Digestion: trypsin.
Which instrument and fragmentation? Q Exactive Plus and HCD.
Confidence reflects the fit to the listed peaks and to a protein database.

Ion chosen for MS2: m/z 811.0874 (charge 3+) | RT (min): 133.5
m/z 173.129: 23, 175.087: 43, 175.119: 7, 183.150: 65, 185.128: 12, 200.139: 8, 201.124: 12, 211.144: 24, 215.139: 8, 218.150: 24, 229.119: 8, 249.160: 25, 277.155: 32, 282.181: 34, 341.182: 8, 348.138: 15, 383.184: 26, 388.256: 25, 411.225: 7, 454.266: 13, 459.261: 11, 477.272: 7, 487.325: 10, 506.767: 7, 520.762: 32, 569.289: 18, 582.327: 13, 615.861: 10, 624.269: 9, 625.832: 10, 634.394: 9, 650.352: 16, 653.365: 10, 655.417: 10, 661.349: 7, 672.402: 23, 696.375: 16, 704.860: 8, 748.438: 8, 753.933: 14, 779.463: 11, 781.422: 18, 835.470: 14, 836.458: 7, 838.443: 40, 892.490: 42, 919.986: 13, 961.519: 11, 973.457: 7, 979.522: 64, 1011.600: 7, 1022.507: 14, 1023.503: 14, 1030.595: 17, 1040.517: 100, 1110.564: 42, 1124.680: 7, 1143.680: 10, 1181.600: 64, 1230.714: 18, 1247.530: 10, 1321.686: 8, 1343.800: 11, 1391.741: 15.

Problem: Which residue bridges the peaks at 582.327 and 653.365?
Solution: The step is 71.038; alanine (A) has residue mass 71.037 and matches it.

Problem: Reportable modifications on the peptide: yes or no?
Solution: Yes, oxidation on W10.

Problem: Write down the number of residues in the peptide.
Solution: Number of residues: 24.

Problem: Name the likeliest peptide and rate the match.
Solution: APTAIQAQGW(ox)PIAMSGSNFVGIAK (99%)

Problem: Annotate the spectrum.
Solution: int. PI-CO at 183.150 | int. AI at 185.128 | y2-H2O at 200.139 | y2-NH3 at 201.124 | int. PI at 211.144 | y2 at 218.150 | int. PIA at 282.181 | b4 at 341.182 | y4 at 388.256 | b5 at 454.266 | y5 at 487.325 | b6 at 582.327 | y6 at 634.394 | b7 at 653.365 | y14 2+ at 696.375 | y7 at 748.438 | b8 at 781.422 | y8 at 835.470 | b9 at 838.443 | y9 at 892.490 | y10-H2O at 961.519 | y10 at 979.522 | b10-H2O at 1022.507 | b10-H2O iso1 at 1023.503 | b10 at 1040.517 | y11 at 1110.564 | y12 at 1181.600 | b13 at 1321.686 | y14 at 1391.741

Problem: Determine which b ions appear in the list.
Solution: b4, b5, b6, b7, b8, b9, b10 and b13.

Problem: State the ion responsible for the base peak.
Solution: m/z 1040.517 is identified as b10, representing the first 10 residues (APTAIQAQGW), charge 1+.

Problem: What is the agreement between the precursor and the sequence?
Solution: Theoretical m/z 811.0861; mass error +1.6 ppm.